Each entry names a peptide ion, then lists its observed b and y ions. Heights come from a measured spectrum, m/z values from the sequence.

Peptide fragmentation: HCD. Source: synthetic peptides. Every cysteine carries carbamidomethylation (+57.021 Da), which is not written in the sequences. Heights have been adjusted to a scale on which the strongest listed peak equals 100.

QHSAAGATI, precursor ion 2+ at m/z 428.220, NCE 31
132.102 (100) y1
233.150 (88) y2
266.125 (29) b2
353.157 (11) b3
424.194 (12) b4
495.231 (28) b5
552.253 (47) b6
623.290 (71) b7
724.337 (17) b8

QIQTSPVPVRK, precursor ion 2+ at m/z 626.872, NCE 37
147.113 (3) y1
242.150 (26) b2
303.214 (6) y2
348.232 (4) y6++
370.208 (9) b3
391.748 (2) y7++
402.282 (2) y3
471.256 (1) b4
499.335 (68) y4
553.819 (9) b10++
598.404 (8) y5
695.456 (100) y6
782.488 (55) y7
883.536 (81) y8
1011.595 (74) y9
1124.679 (4) y10

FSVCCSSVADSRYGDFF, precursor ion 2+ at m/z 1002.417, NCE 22
235.108 (15) b2
494.207 (12) b4
648.266 (17) y5
804.367 (10) y6
835.832 (26) y14++
846.343 (24) b15++
885.367 (18) y15++
891.400 (36) y7
919.877 (11) b16++
1006.427 (43) y8
1077.464 (100) y9
1176.532 (11) y10
1263.564 (40) y11
1350.596 (31) y12
1356.567 (12) b12
1510.627 (39) y13
1670.657 (14) y14

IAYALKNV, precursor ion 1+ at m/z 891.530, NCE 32
185.128 (25) b2
232.129 (12) y2
348.192 (98) b3
360.224 (46) y3
419.229 (100) b4
473.308 (6) y4
532.313 (11) b5
774.451 (18) b7

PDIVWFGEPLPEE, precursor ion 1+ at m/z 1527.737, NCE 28
213.087 (10) b2
277.103 (1) y2
326.171 (35) b3
374.156 (100) y3
425.239 (40) b4
487.240 (4) y4
584.293 (62) y5
611.319 (48) b5
713.335 (10) y6
758.387 (49) b6
770.357 (11) y7
815.409 (15) b7
917.425 (16) y8
944.451 (75) b8
1041.504 (12) b9
1103.504 (17) y9
1154.588 (35) b10
1202.573 (1) y10
1251.641 (1) b11
1380.683 (5) b12

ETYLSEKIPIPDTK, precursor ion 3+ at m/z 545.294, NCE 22
230.624 (5) y4++
231.098 (2) b2
248.160 (17) y2
335.692 (49) y6++
392.234 (2) y7++
460.240 (59) y4
482.753 (2) b8++
531.279 (5) b9++
564.319 (23) y10++
573.324 (4) y5
620.861 (13) y11++
670.377 (100) y6
702.393 (22) y12++
723.320 (1) b6
752.917 (2) y13++
783.461 (2) y7
851.415 (7) b7
964.499 (7) b8

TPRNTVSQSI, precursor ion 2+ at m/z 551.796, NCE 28
132.102 (21) y1
199.108 (1) b2
219.134 (82) y2
285.653 (5) b5++
335.188 (7) b6++
347.193 (8) y3
355.209 (2) b3
378.704 (9) b7++
434.225 (18) y4
442.733 (14) b8++
469.252 (6) b4
486.249 (19) b9++
501.272 (3) y9++
570.299 (16) b5
669.368 (98) b6
756.400 (48) b7
884.458 (100) b8
904.485 (2) y8
971.490 (19) b9